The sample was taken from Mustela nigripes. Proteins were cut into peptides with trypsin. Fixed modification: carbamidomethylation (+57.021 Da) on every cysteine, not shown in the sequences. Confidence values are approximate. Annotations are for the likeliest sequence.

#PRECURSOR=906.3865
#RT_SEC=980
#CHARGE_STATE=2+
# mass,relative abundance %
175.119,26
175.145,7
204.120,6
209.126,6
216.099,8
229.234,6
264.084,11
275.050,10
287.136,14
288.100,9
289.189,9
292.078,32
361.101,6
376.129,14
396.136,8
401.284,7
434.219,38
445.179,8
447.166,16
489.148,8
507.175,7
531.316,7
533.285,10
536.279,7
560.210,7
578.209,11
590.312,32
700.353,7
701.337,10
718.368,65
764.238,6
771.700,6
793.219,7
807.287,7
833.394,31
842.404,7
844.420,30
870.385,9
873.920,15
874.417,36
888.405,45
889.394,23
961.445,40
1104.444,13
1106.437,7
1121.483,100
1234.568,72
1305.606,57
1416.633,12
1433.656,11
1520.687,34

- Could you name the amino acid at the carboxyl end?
  Arginine, written R.

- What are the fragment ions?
  1121.483 [y9] | 1234.568 [y10] | 718.368 [y6] | 1305.606 [y11] | 961.445 [y8] | 434.219 [y3] | 1520.687 [y13] | 292.078 [b2] | 590.312 [y5] | 833.394 [y7] | 175.119 [y1] | 447.166 [CSQA internal] | 287.136 [SQA internal] | 376.129 [CSQ internal] | 1416.633 [y12-NH3] | 578.209 [b5] | 264.084 [a2] | 1433.656 [y12] | 701.337 [y6-NH3] | 533.285 [y4] | 216.099 [SQ internal] | 361.101 [b3-H2O]

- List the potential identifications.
  * MCSQALCQDQGVCVR (confidence 99%)

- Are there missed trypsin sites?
  Count: 0.

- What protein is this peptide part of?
  Hyaluronidase (SPAM1, A0A8U0NMP2, Mustela putorius), residues 401 to 415.

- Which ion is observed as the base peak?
  m/z 1121.483: y9, the last 9 residues (CQDQGVCVR), charge 1+.

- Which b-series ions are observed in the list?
  b2 and b5.